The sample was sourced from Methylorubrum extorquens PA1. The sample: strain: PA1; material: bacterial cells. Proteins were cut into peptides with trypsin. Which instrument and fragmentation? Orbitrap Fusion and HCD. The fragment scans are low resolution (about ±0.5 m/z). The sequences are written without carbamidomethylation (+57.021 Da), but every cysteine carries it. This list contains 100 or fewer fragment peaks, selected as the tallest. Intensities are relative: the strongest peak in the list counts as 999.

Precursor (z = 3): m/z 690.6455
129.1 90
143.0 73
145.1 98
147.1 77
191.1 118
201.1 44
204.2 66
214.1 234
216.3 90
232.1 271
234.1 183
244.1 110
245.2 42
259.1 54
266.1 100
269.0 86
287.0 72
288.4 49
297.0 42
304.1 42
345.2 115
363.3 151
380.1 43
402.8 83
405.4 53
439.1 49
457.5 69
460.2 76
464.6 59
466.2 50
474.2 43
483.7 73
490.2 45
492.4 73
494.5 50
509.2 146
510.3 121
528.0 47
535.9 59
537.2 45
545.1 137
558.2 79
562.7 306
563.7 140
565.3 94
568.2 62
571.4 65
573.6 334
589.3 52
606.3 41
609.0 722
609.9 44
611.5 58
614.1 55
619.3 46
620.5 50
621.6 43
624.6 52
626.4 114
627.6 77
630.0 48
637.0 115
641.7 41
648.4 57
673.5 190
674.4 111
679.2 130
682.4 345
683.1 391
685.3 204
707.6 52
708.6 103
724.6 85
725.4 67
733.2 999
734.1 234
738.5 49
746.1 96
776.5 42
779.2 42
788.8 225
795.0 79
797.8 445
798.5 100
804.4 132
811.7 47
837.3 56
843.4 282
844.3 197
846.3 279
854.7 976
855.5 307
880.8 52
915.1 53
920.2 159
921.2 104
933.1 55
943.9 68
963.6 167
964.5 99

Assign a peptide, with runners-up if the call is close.
1. SGSMNETFAGRQPSGAEESK: 99%

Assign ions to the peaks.
129.1 [y1-H2O] | 145.1 [b2] | 147.1 [y1] | 204.2 [a3] | 214.1 [b3-H2O] | 232.1 [b3] | 234.1 [y2] | 345.2 [b4-H2O or y3-H2O] | 363.3 [y3 or b4] | 402.8 [y8^2+] | 492.4 [y4] | 545.1 [y10^2+] | 573.6 [y11^2+] | 589.3 [b6-NH3] | 606.3 [b6] | 609.0 [y12^2+] | 673.5 [b13-H2O^2+ or y13-H2O^2+] | 682.4 [y13^2+ or b13^2+] | 733.2 [y14^2+] | 797.8 [y15^2+] | 804.4 [y8] | 854.7 [y16^2+ or b17^2+] | 920.2 [y17^2+] | 963.6 [y18^2+]

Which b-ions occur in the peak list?
b2, b3 and b6.